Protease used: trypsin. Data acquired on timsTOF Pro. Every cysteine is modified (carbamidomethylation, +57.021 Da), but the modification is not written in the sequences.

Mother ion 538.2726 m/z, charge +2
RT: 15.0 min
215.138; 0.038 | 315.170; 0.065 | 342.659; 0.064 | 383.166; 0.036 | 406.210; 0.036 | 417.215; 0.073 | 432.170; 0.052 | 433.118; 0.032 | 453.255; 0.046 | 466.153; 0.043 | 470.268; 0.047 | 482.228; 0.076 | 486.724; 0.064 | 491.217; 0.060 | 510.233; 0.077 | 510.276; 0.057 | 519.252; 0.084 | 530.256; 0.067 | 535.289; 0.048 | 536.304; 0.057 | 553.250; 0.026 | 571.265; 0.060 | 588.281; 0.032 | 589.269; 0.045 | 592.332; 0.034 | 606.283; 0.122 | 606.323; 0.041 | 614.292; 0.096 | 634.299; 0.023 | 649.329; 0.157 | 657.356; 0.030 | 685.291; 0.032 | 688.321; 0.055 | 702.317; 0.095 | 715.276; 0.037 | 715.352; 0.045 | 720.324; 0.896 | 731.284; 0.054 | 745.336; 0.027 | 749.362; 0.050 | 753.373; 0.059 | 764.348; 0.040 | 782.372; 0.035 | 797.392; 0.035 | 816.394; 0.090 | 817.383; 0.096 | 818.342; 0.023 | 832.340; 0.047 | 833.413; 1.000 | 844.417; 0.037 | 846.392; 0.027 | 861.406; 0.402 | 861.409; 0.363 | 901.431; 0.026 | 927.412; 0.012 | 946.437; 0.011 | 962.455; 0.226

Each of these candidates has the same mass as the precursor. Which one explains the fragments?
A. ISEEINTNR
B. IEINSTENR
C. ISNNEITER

Choice B (IEINSTENR). For the b and y ions, the match counts are 2 for A, 8 for B and 3 for C.

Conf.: confident
Matched peaks:
y7+	833.413
y6+	720.324
y8+	962.455
y5+	606.283
y6-H2O+	702.317
y7-NH3+	816.394
y4+	519.252
y7++	417.215
NSTE internal	432.170
b4+	470.268
y5-NH3+	589.269
a2+	215.138
y5-H2O+	588.281
b8+	901.431